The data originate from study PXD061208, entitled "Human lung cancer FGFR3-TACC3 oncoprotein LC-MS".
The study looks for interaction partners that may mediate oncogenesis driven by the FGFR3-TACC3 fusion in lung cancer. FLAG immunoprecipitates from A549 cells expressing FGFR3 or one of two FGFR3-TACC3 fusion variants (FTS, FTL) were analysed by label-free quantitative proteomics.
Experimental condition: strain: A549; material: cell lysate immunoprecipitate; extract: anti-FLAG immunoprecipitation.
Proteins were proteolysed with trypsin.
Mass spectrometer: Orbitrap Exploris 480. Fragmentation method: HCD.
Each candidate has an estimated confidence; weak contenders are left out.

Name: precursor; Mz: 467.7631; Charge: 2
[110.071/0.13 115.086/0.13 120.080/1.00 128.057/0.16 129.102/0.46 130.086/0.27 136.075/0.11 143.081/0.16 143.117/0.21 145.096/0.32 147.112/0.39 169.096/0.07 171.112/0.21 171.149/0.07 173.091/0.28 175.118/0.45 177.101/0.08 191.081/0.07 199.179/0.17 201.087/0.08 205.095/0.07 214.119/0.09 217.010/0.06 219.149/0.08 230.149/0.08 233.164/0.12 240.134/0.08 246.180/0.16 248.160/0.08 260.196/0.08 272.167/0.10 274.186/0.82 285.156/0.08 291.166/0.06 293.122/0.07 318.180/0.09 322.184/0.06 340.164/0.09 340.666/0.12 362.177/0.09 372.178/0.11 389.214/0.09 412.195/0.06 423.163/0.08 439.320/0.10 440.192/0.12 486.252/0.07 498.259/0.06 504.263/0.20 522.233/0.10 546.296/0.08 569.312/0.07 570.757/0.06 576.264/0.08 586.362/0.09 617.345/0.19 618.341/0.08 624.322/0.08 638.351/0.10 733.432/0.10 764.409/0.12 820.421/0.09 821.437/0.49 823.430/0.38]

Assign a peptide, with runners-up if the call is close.
IGFIEEVK (prob. 99%)

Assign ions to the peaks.
120.080: immonium F
129.102: y1-18
130.086: y1-17
143.117: a2
147.112: y1
171.112: b2
246.180: y2
318.180: b3
486.252: y4-18
504.263: y4
617.345: y5
764.409: y6
821.437: y7

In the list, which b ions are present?
b2 and b3.

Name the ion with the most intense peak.
The signal at m/z 120.080 corresponds to immonium F, namely the immonium ion of phenylalanine.

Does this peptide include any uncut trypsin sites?
It has none.